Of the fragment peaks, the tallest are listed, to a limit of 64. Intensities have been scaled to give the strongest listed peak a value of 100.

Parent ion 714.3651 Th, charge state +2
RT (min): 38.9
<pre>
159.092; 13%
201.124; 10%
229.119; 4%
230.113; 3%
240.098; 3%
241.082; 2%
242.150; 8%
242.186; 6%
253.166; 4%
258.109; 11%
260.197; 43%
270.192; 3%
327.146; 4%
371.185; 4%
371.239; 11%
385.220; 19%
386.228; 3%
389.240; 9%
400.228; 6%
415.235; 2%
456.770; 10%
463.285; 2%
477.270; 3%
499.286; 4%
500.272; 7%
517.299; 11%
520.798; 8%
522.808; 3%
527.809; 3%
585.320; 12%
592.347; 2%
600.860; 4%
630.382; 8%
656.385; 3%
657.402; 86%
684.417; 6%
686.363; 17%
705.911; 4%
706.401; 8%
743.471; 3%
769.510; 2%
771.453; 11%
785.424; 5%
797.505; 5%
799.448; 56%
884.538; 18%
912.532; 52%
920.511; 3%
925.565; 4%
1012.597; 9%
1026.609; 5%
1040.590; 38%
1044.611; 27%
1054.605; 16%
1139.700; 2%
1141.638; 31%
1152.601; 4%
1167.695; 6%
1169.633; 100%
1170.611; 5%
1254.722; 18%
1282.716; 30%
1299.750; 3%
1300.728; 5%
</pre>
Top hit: ASWYDLSKPTLF (toss-up, 40%); or none of these (toss-up, 60%)
Peaks accounted for: 477.27 [y4]; 920.51 [y8]; 327.15 [b3-H2O]; 159.09 [Imm-W]

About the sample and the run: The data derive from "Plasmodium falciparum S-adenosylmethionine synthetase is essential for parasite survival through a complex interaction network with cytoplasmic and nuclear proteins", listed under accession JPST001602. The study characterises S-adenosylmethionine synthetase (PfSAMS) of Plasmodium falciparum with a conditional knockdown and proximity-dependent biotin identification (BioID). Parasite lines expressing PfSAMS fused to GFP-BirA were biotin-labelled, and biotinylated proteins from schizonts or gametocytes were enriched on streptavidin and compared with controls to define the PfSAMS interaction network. Sample details: organism: Plasmodium falciparum; strain: NF54; extract: streptavidin pull-down of biotinylated proteins; method: nanoLC-MS/MS Orbitrap Exploris 480 DDA positive mode. The sample was digested using trypsin. Note that fragmentation was by HCD.